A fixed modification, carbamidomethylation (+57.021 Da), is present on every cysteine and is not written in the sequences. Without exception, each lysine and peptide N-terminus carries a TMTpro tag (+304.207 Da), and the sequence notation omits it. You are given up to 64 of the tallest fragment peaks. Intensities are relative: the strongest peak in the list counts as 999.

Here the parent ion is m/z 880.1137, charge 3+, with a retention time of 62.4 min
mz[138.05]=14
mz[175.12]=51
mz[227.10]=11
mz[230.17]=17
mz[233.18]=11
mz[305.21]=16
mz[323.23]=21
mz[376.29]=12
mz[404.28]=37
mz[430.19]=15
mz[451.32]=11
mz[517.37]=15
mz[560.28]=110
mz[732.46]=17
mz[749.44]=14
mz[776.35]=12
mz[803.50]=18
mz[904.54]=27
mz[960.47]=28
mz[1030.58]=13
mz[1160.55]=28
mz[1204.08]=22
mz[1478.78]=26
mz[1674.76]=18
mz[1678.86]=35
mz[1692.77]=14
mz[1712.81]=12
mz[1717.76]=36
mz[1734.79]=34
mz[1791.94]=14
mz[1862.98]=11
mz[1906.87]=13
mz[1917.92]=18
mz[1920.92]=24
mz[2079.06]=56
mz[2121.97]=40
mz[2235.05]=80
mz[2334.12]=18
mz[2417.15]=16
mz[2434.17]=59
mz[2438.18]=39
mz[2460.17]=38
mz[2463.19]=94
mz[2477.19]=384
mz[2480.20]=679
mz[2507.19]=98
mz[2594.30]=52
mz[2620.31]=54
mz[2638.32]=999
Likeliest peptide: VLSQATPPTAGEAELATDQQER plus a sodium ion in place of a proton (+21.982 Da), site not determined
Confidence: fairly high
From protein: Hsp70-binding protein 1 (Hspbp1, Q6IMX7)
Taxon: Rattus norvegicus
Measured neutral mass: 2637.319 Da
Peak labels:
175.12 y1
305.21 tag ion
376.29 a1
404.28 b1
517.37 b2
560.28 y4
732.46 b4
776.35 y6
803.50 b5
904.54 b6
960.47 y8
1160.55 y10
1478.78 b12
1678.86 b14
1717.76 y16-NH3
1734.79 y16
1791.94 b15
1862.98 b16
1906.87 y18
2079.06 b18
2121.97 y20
2235.05 y21
2638.32 precursor

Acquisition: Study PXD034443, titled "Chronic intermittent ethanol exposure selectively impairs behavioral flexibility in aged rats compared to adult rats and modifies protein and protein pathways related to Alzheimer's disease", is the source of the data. The sample was taken from Rattus norvegicus. Sample conditions: material: hippocampus; time: aged (70 weeks old at start); tmt mix: ethanol gavage and water gavage rats; fraction: 18. Enzyme used for proteolysis: trypsin. Which instrument? Q Exactive HF.